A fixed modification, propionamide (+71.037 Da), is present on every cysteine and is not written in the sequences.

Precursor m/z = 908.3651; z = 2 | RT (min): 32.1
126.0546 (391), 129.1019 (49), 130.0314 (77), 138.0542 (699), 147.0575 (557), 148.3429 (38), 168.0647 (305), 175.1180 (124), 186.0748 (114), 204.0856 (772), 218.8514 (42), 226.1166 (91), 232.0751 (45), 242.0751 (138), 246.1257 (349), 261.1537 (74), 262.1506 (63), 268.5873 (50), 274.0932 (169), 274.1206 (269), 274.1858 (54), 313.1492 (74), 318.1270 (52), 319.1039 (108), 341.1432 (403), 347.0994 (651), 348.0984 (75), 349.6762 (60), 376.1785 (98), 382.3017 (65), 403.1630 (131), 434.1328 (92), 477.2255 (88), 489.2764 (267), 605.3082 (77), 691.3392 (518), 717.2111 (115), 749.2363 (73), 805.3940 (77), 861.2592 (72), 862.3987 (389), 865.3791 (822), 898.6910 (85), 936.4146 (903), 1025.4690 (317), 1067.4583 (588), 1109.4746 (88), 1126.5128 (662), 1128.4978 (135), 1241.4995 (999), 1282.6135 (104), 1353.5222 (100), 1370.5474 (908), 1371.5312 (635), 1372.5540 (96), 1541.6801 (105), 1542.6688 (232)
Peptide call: GDCVECMACSDNTVR
Conf.: 0.90
Formula: C68H114N22O28S4
Precursor error: +5.5 ppm
Explained intensity: 46%
Cleavages seen: 10 of 14
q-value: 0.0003
From protein: Mannose-6-phosphate isomerase (MPI, P34949)
Residues: 281-295
Precursor neutral mass: 1814.716 Da
Fragment annotation: 175.1180 is y1, 246.1257 is CV-CO internal, 274.1206 is CV internal, 274.1858 is y2, 319.1039 is a3, 347.0994 is b3, 403.1630 is CVE internal, 489.2764 is y4, 691.3392 is y6, 865.3791 is y7, 936.4146 is y8, 1067.4583 is y9, 1241.4995 is y10, 1353.5222 is y11-NH3, 1370.5474 is y11

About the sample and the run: Sample: Homo sapiens. Pathological Tau was isolated from post-mortem brain tissue of people with different tauopathies to find disease-specific molecular features. This subset compares progressive supranuclear palsy, corticobasal degeneration and Pick's disease in one brain region (Brodmann area 39). Experimental condition: material: brain tissue, Brodmann area 39; extract: sarkosyl-insoluble fraction; clinical group: Pick's disease. Digestion protease: trypsin. Acquisition: HCD on Q Exactive HF.